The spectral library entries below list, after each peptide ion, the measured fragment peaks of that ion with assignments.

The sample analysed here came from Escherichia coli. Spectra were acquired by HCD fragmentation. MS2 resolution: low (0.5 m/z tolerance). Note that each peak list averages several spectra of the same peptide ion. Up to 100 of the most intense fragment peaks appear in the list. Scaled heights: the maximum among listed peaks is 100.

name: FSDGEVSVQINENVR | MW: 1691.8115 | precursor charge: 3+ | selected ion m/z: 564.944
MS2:
207.15: 7 a2
211.21: 6
214.14: 4
228.16: 5
232.11: 8
244.12: 4
266.19: 11
267.18: 6
274.17: 7 y2
284.17: 22
285.15: 11
286.24: 6
298.28: 5
300.18: 9
302.11: 7
312.25: 6
316.16: 5
325.23: 5
326.17: 5
331.26: 5
352.53: 7
353.23: 25
354.23: 18
355.22: 5
371.17: 18 y3-NH3
372.22: 11
388.26: 10 y3
389.19: 7
427.56: 14
428.34: 10
430.32: 6
431.26: 6
432.19: 5
438.24: 5
456.37: 7
457.29: 4
466.30: 15 b9-H2O 2+
467.28: 10
470.23: 5
474.31: 5
488.30: 4
512.06: 5
513.73: 13
514.46: 12
517.34: 12 y4
518.25: 8
521.08: 15
531.34: 7
536.27: 8 b5
537.41: 6
542.39: 5
546.49: 6
555.58: 12
556.41: 5
586.41: 15
587.41: 15
588.43: 13
605.24: 8
614.37: 6
631.34: 52 y5
632.32: 16 y5 isotope
635.28: 5 b6
642.29: 8
643.41: 59
644.41: 86
645.36: 27
646.41: 5
701.50: 11 b13-H2O 2+
702.51: 9
704.29: 11 b7-H2O
705.22: 5 b7-H2O isotope
717.39: 19
722.31: 7 b7
744.45: 40 y6
745.42: 20 y6 isotope
746.55: 5
756.49: 17
757.52: 38
758.48: 11
771.48: 8
816.51: 34
817.46: 17
818.39: 6
826.47: 5
830.53: 20
843.50: 31
844.57: 100
845.58: 38
846.63: 6
855.42: 16
856.54: 10
872.45: 29 y7
873.50: 12 y7 isotope
929.55: 12
930.55: 8
942.63: 7
943.58: 36
944.62: 13
945.69: 6
1058.52: 6 y9
END
Confidence: firm

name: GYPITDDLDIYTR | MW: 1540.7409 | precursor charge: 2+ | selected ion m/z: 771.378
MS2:
193.04: 20 a2
211.11: 18
213.16: 4
215.13: 4
312.24: 8
343.14: 3
387.32: 5
542.22: 8
743.29: 4 y12 2+
754.43: 5
780.45: 15 y6
895.47: 15 y7
896.50: 10 y7 isotope
915.62: 8
1002.50: 21
1010.51: 28 y8
1067.48: 4
1111.54: 100 y9
1112.51: 91
1113.33: 8
1133.69: 7
1224.65: 17 y10
1225.57: 20
1226.59: 5
1321.66: 14 y11
1322.76: 20
END
Confidence: firm